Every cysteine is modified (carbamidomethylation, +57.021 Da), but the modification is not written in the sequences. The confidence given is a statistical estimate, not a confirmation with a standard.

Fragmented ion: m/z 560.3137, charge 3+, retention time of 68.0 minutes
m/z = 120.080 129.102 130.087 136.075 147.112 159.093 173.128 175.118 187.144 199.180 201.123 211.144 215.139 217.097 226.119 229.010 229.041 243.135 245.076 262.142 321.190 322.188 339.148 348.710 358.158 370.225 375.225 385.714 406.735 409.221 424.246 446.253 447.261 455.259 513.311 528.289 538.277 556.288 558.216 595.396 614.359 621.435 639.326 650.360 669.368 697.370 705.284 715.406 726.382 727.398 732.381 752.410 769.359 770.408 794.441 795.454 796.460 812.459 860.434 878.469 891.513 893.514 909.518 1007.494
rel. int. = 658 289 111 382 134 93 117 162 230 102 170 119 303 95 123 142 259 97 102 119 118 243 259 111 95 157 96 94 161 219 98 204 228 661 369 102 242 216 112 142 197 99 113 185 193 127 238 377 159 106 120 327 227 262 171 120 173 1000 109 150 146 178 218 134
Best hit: ALHSFITPPTTPQLR
ID confidence: secure, 99%
Modifications: none
Theoretical neutral mass: 1677.9202 Da
Precursor error: -0.6 ppm
Share of listed intensity explained: 54%
Backbone bonds with an ion: 10 of 14
Protein match: Kinase suppressor of Ras 1 (KSR1, Q8IVT5)
Species: Homo sapiens
Observed mass: 1677.919 Da
Fragment matches:
175.118,y1 +R
513.311,y4 +PQL
614.359,y5 +T
715.406,y6 +T
812.459,y7 +P
406.735,y7^2+
909.518,y8 +P
455.259,y8^2+
322.188,b3 +ALH
409.221,b4 +S
556.288,b5 +F
669.368,b6 +I
770.408,b7 +T
385.714,b7^2+
794.441,y7-H2O
891.513,y8-H2O
446.253,y8-H2O^2+
795.454,y14-H2O^2+
538.277,b5-H2O
752.410,b7-H2O
528.289,a5
187.144,internal IT-CO
215.139,internal IT
226.119,internal PQ
120.080,F immonium

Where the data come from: The sample was prepared from Homo sapiens. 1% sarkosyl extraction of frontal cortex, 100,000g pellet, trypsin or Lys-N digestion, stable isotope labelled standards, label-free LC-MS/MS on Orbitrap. Proteins were digested with trypsin. Acquisition details: instrument Orbitrap Eclipse, fragmentation HCD.